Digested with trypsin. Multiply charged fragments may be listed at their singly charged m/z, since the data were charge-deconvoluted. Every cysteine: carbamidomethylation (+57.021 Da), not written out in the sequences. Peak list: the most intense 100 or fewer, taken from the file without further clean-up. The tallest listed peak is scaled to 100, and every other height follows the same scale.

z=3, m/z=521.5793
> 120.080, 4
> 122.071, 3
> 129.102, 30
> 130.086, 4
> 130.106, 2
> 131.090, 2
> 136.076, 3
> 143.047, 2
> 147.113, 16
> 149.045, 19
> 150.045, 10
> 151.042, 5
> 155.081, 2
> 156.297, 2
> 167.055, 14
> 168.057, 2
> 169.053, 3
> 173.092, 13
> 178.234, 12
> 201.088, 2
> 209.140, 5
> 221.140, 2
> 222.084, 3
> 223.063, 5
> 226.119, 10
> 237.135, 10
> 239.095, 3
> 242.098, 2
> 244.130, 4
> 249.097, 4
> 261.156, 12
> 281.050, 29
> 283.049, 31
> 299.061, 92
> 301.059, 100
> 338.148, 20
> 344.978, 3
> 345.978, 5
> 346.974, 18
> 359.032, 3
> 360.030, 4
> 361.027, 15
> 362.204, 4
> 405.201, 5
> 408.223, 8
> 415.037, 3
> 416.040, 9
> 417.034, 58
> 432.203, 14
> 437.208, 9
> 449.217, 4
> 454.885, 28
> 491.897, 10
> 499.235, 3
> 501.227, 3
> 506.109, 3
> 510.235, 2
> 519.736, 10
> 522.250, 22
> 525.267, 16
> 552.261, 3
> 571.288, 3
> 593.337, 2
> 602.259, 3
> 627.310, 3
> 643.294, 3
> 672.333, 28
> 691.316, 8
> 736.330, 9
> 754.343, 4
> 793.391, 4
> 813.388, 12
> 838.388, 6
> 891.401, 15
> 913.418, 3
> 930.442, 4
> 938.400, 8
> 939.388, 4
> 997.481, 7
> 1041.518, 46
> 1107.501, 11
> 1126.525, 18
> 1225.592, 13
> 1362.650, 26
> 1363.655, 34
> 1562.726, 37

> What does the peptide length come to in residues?
Its length is 13 residues.

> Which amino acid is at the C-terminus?
K, that is, lysine.

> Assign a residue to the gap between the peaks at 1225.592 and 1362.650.
The spacing comes out at 137.058. That corresponds to histidine (H), residue mass 137.059.

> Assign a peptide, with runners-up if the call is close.
AEHVETSHFYTNK
Est. probability: 0.99

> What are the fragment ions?
m/z 120.080: imm(F)
m/z 129.102: y1-H2O
m/z 130.086: y1-NH3
m/z 130.106: y1-H2O 13C
m/z 136.076: imm(Y)
m/z 147.113: y1
m/z 173.092: a2
m/z 201.088: b2
m/z 244.130: y2-NH3
m/z 261.156: y2
m/z 338.148: b3
m/z 362.204: y3
m/z 405.201: y6++
m/z 437.208: b4
m/z 454.885: y11+++
m/z 499.235: y8++
m/z 519.736: b9++
m/z 525.267: y4
m/z 672.333: y5
m/z 736.330: b7-H2O
m/z 754.343: b7
m/z 891.401: b8
m/z 997.481: y8
m/z 1126.525: y9
m/z 1225.592: y10
m/z 1362.650: y11
m/z 1363.655: y11 13C
m/z 1562.726: precursor